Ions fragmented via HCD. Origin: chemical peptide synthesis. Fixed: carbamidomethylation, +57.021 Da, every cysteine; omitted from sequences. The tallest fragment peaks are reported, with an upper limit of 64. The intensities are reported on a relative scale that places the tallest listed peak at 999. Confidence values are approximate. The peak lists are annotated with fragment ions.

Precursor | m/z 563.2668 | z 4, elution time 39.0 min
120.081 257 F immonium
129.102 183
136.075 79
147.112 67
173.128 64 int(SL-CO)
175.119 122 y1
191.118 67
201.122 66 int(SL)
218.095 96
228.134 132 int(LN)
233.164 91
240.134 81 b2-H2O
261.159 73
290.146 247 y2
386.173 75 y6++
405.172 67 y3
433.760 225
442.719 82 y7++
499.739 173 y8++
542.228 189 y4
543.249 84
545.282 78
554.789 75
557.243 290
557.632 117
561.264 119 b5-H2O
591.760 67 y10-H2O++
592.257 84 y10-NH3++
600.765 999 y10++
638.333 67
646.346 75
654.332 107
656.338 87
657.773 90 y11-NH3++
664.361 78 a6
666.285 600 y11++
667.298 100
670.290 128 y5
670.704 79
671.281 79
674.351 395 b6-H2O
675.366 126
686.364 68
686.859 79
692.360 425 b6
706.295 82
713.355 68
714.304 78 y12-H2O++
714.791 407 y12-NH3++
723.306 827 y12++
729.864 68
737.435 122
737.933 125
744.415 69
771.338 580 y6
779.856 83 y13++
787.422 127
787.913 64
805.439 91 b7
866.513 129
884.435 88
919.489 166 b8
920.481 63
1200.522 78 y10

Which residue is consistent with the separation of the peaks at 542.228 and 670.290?
Taking the difference yields 128.062, in agreement with glutamine (Q), residue mass 128.059.

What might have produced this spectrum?
EKFSSLLNMSDNITQHDDR (prob. 99%)

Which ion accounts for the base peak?
Ion: y10++. m/z: 600.765. Corresponds to the last 10 residues (SDNITQHDDR), charge 2+.

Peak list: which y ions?
y1, y2, y3, y4, y5, y6, y7, y8, y10, y11, y12 and y13.

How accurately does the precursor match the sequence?
Since the calculated m/z is 563.2668, the error works out to -0.1 ppm.